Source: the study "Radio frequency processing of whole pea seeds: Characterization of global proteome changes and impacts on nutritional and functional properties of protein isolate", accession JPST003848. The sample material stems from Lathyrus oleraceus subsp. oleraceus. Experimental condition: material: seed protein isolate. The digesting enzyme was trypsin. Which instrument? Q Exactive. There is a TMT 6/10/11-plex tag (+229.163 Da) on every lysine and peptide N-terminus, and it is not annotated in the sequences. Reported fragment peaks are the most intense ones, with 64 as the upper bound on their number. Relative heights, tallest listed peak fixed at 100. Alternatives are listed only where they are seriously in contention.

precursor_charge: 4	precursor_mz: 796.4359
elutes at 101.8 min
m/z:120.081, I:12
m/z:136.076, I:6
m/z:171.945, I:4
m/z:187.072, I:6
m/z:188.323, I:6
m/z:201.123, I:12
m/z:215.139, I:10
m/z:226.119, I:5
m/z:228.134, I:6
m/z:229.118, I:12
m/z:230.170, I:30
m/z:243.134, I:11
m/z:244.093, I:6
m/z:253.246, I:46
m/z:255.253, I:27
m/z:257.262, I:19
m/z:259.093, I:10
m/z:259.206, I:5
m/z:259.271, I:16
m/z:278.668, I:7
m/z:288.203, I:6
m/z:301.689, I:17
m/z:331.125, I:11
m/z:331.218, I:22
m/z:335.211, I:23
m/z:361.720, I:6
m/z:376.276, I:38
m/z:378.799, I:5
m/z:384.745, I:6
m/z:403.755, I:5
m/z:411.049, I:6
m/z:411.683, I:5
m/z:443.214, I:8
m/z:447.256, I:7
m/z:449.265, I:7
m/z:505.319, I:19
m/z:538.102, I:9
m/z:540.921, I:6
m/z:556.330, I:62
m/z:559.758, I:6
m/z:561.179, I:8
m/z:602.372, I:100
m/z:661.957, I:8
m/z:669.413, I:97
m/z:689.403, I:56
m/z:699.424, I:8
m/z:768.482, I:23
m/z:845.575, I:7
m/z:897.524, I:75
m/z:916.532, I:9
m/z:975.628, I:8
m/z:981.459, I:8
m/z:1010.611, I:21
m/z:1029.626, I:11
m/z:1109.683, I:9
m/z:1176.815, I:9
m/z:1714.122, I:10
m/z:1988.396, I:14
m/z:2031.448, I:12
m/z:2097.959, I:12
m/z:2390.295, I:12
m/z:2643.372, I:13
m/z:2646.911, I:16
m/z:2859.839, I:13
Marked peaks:
- 376.276: y1 +K
- 505.319: y2 +E
- 602.372: y3 +P
- 301.689: y3^2+
- 689.403: y4 +S
- 916.532: y6 +NL
- 331.218: b1 +T
- 556.330: b3 +PQ
- 669.413: b4 +L
- 768.482: b5 +V
- 897.524: b6 +E
- 1010.611: b7 +L
- 1109.683: b8 +V
- 201.123: internal LS
- 215.139: internal EL-CO
- 226.119: internal PQ
- 228.134: internal LN
- 229.118: internal VE
- 243.134: internal EL
- 244.093: internal QD
- 259.093: internal EE
- 331.125: internal DSQ
- 443.214: internal LVDD
- 230.170: intact tag
Leading candidate: TPQLVELVDDSQDIEELLNLSPEK
P(correct): 99%
Mods: only the fixed ones
Chemical formula: C134[13C]8H234N30[15N]2O49
Calculated mass: 3181.7012 Da
Precursor error: +4.2 ppm
Matched intensity: 61%
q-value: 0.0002
From protein: Fimbrin (KIW84_020277, A0A9D4Y960)